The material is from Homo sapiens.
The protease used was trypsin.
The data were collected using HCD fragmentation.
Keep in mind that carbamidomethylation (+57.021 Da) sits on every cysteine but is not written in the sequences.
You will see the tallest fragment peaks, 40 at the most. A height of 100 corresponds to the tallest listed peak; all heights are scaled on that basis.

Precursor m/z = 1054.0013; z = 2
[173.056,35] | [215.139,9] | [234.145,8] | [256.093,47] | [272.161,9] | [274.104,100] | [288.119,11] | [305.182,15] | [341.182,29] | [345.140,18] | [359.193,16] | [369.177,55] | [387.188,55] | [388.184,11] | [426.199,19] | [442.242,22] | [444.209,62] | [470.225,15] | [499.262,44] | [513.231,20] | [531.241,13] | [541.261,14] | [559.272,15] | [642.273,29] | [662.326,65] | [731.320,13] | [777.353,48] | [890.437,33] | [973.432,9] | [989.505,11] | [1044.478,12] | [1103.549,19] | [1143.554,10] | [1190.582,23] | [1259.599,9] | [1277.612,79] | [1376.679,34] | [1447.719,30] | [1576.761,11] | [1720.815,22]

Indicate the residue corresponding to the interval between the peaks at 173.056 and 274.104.
Spacing 101.048 -> threonine (T), residue mass 101.048.

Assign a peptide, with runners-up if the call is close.
(carb)-ETLGSEAVSSNVIDYGHASK (prob. 0.99)

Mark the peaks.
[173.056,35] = b1 | [215.139,9] = int. TL | [234.145,8] = y2 | [256.093,47] = b2-H2O | [272.161,9] = int. TLG | [274.104,100] = b2 | [288.119,11] = int. SEA | [305.182,15] = y3 | [341.182,29] = ? | [345.140,18] = int. GSEA | [359.193,16] = a3 | [369.177,55] = b3-H2O | [387.188,55] = b3 | [388.184,11] = int. VSSN | [426.199,19] = b4-H2O | [442.242,22] = y4 | [444.209,62] = b4 | [470.225,15] = ? | [499.262,44] = y5 | [513.231,20] = b5-H2O | [531.241,13] = b5 | [541.261,14] = ? | [559.272,15] = ? | [642.273,29] = b6-H2O | [662.326,65] = y6 | [731.320,13] = b7 | [777.353,48] = y7 | [890.437,33] = y8 | [973.432,9] = ? | [989.505,11] = y9 | [1044.478,12] = ? | [1103.549,19] = y10 | [1143.554,10] = ? | [1190.582,23] = y11 | [1259.599,9] = y12-H2O | [1277.612,79] = y12 | [1376.679,34] = y13 | [1447.719,30] = y14 | [1576.761,11] = y15 | [1720.815,22] = y17

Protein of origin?
Zinc finger protein 638 (ZNF638, Q14966), residues 197 to 216.

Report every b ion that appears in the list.
b1, b2, b3, b4, b5 and b7.

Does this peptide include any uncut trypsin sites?
Missed cleavages: none.

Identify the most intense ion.
The signal at m/z 274.104 corresponds to b2, namely the first 2 residues (ET), charge 1+.